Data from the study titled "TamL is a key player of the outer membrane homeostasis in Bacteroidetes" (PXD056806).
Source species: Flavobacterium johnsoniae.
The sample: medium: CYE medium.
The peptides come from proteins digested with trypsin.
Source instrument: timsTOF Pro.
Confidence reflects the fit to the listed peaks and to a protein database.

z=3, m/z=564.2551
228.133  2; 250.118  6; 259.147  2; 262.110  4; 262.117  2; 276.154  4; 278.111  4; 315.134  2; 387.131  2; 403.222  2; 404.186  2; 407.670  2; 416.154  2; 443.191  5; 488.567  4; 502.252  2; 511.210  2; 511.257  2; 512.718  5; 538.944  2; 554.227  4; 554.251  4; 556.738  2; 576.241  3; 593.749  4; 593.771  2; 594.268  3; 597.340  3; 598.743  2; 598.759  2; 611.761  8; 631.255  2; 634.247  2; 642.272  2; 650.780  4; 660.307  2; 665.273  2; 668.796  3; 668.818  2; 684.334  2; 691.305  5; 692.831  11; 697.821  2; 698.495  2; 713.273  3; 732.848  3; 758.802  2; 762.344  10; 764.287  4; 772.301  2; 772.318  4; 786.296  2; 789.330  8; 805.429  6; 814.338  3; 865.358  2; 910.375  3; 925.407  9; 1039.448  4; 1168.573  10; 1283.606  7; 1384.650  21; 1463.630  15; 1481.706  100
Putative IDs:
- LNYNFNYAHYDEK | 99%
Formula: C78H103N19O24 | Calculated mass: 1689.7423 Da | Error: +0.7 ppm | Matched intensity: 20% | Bond coverage: 10 of 12 | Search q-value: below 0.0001 | From protein: TonB-linked outer membrane protein, SusC/RagA family (SAMN05444388_103166, A0A1M5KPX7) | Neutral mass: 1689.743 Da | Stretches of unproven order: Y3-N4, E12-K13
Annotated peaks:
276.154: y2
554.251: y4
691.305: y5
762.344: y6
925.407: y7
1039.448: y8
593.771: y9^2
1463.630: y11
789.330: y12^2
228.133: b2
650.780: b10^2
642.272: b10-NH3^2